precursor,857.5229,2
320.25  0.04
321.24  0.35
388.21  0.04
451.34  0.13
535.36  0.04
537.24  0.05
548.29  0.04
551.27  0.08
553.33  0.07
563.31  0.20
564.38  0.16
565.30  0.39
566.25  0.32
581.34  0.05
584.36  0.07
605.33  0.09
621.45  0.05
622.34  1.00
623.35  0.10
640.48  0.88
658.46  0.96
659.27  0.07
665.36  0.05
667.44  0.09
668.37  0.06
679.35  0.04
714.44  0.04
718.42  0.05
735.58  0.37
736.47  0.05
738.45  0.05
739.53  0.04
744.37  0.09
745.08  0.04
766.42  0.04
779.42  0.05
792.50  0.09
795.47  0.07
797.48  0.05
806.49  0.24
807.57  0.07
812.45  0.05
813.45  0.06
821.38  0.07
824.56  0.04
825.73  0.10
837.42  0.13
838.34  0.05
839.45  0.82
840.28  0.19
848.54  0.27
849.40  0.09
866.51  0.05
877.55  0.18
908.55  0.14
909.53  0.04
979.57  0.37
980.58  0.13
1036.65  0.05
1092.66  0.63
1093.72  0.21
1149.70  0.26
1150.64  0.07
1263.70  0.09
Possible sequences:
1. ILPTLEAVAALGNK(tmtpro) - 99%
Chemical formula: C72[13C]7H137N17[15N]2O22; Theoretical neutral mass: 1713.0361 Da; Error: -2.8 ppm; Explained intensity: 49%; Backbone bonds with an ion: 9 of 13; Protein's organism: Homo sapiens; Neutral mass: 1713.031 Da
Marked peaks: 451.34 y1; 565.30 y2; 622.34 y3; 735.58 y4; 806.49 y5; 877.55 y6; 744.37 y12++; 667.44 b6; 738.45 b7; 837.42 b8; 908.55 b9; 979.57 b10; 1092.66 b11; 1149.70 b12; 1263.70 b13; 548.29 y2-NH3; 605.33 y3-NH3; 718.42 y4-NH3; 848.54 parent-H2O++; 623.35 y3 M+1; 736.47 y4 M+1; 807.57 y5 M+1; 838.34 b8 M+1; 909.53 b9 M+1; 980.58 b10 M+1; 1093.72 b11 M+1; 1150.64 b12 M+1

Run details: Sample origin: Homo sapiens. Experimental condition: strain: HEK293; material: streptavidin pulldown of cell lysate; extract: biotinylated proteins (BASU proximity labelling, streptavidin enrichment); mixed conditions: ZIKV sfRNA-BoxB or control RNA motif, Zika virus or mock infection. The protease here was trypsin. Mass spectrometer Q Exactive HF, fragmentation CID. MS2 resolution: low (0.5 m/z tolerance).